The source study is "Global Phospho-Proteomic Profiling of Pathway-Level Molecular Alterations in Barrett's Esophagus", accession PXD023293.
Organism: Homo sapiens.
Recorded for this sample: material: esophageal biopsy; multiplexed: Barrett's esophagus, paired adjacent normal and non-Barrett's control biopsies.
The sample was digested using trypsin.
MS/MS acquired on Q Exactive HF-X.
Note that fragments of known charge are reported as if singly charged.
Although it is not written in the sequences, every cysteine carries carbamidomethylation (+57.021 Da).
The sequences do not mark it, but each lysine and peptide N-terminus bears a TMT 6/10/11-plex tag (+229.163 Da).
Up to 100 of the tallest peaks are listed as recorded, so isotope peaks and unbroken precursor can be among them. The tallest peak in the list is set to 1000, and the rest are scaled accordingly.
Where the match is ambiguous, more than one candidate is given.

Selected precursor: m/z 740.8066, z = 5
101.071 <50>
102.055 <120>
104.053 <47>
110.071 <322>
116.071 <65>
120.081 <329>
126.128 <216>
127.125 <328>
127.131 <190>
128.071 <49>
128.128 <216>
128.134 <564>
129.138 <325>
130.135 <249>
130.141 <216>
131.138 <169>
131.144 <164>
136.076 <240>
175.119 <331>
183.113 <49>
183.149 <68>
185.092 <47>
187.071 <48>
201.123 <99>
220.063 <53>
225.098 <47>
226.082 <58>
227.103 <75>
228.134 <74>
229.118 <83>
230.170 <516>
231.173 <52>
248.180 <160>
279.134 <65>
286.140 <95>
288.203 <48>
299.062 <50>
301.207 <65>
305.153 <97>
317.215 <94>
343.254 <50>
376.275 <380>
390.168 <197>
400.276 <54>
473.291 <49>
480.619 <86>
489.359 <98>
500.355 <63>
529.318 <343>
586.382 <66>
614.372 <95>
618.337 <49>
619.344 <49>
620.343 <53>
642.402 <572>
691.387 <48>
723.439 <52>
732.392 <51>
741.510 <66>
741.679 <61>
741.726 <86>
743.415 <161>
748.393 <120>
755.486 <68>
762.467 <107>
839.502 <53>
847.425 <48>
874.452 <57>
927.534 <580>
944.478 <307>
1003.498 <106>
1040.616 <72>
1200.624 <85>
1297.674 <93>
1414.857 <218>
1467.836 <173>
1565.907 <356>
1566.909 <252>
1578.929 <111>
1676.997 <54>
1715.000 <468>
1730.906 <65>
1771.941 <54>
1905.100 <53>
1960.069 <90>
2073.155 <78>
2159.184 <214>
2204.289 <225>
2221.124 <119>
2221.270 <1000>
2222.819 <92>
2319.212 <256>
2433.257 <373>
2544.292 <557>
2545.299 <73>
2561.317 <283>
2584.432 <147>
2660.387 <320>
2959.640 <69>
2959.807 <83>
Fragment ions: 175.119 -> y1 +R | 288.203 -> y2 +L | 500.355 -> y4 +VI | 1715.000 -> y12 | 691.387 -> y15 3+ +LED | 2159.184 -> y16 +S | 2319.212 -> y17 +C | 2433.257 -> y18 +N | 2561.317 -> y19 +Q | 2660.387 -> y20 +V | 301.207 -> b1 +A | 400.276 -> b2 +V | 529.318 -> b3 +E | 642.402 -> b4 +L | 755.486 -> b5 +L | 927.534 -> b7 +GD | 1040.616 -> b8 +I | 2544.292 -> y19-NH3 | 286.140 -> internal LGD | 101.071 -> Imm-Q | 102.055 -> Imm-E | 230.170 -> intact tag | 126.128 -> reporter ion | 127.125 -> reporter ion | 127.131 -> reporter ion | 128.128 -> reporter ion | 128.134 -> reporter ion | 129.138 -> reporter ion | 130.135 -> reporter ion | 130.141 -> reporter ion | 131.138 -> reporter ion | 131.144 -> reporter ion | 231.173 -> intact tag isotope | 2545.299 -> y19-NH3 isotope
Top hit: AVELLGDIVQNCSLEDSQIEKERDVILR
Assignment confidence: near certain, 99%
Modifications: only the fixed ones
Molecular formula: C153[13C]8H273N41[15N]2O53S
Theoretical neutral mass: 3698.9919 Da
Intensity explained: 51%
Bonds covered: 16 of 27
Observed mass: 3698.997 Da
Residues whose order the peaks leave open: G6-D7, L14-D16, S17-D24, V25-I26